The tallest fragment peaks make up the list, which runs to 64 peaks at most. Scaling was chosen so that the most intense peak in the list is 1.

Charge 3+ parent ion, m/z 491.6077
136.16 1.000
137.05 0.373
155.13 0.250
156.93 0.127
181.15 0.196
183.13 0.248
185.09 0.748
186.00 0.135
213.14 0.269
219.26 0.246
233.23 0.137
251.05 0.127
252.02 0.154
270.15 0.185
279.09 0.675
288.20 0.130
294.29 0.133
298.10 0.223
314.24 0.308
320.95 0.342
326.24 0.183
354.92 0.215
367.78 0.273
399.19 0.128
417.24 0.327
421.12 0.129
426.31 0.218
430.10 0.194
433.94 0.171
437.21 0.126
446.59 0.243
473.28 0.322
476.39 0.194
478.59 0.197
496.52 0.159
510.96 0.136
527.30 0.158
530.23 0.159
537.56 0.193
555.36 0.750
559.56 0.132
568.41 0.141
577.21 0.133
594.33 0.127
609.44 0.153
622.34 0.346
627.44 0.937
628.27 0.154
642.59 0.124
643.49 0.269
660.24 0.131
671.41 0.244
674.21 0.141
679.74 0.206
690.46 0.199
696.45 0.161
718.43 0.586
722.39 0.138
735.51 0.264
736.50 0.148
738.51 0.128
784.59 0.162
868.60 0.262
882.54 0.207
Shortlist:
  K(+8.01)YAALYQPLFDK(+8.01) - 99%
Modifications: a heavy SILAC label on K1 and a heavy SILAC label on K12 | Formula: C59[13C]12H105N11[15N]4O18 | Calculated mass: 1471.8046 Da | Mass error: -2.3 ppm | Bonds covered: 7 of 11 | Taxon: Homo sapiens
Annotation: immonium Y at 136.16, y1 at 155.13, y2 at 270.15, y5 2+ at 314.24, y3-H2O at 399.19, y3 at 417.24, y4 at 530.23, b5 at 555.36, y5 at 627.44, y5 iso1 at 628.27, b6 at 718.43

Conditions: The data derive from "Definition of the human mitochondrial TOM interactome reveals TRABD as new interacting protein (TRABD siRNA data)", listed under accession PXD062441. Origin (species): Homo sapiens. Sample conditions: strain: HEK293 Flp-In T-REx; material: whole cell lysate; medium: SILAC DMEM high glucose with 10% dialyzed FBS; time: 72 h after siRNA transfection; silac mix: TRABD siRNA versus non-targeting siRNA. Proteolysis: trypsin. The peptide ions were fragmented by HCD; the mass spectrometer was Orbitrap Ascend. Fragment masses are of low resolution, good to about 0.5 m/z.